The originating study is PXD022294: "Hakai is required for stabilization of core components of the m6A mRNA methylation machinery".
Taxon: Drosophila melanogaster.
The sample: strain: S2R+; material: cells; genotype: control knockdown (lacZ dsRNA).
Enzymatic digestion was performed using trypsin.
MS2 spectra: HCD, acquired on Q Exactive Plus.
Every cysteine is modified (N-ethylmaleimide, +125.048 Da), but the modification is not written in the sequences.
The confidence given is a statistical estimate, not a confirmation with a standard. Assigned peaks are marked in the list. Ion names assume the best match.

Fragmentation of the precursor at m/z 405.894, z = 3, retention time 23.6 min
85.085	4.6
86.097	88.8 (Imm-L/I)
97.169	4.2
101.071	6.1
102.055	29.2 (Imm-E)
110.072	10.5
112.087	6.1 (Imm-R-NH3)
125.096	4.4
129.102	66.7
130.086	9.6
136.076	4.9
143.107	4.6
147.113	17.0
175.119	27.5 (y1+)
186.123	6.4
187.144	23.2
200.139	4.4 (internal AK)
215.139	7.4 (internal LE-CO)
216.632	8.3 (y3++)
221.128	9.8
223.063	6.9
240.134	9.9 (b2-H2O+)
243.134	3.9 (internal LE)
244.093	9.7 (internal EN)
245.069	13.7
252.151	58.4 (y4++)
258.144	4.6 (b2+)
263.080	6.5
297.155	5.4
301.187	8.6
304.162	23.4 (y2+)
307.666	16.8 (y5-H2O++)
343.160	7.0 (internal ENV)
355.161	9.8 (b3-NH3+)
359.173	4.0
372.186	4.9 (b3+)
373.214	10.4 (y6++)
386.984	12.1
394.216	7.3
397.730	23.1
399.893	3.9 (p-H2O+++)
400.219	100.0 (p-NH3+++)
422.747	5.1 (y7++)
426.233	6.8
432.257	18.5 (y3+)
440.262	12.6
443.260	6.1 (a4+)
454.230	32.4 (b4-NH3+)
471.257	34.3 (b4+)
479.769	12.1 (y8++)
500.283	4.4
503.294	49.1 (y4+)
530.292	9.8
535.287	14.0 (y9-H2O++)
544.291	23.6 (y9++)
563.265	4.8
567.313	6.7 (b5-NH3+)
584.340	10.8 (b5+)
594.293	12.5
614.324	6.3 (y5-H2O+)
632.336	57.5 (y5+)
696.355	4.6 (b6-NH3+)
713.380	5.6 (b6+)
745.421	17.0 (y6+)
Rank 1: KENVLEAKER [firm]
Elemental formula: C51H90N16O18
Matched intensity: 70%
Bonds covered: 9 of 9
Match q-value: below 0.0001
From protein: Drosophila dodeca-satellite protein 1 (Dp1, Q9U982)
Position in protein: 648-657
Organism: Drosophila melanogaster
Precursor neutral mass: 1214.660 Da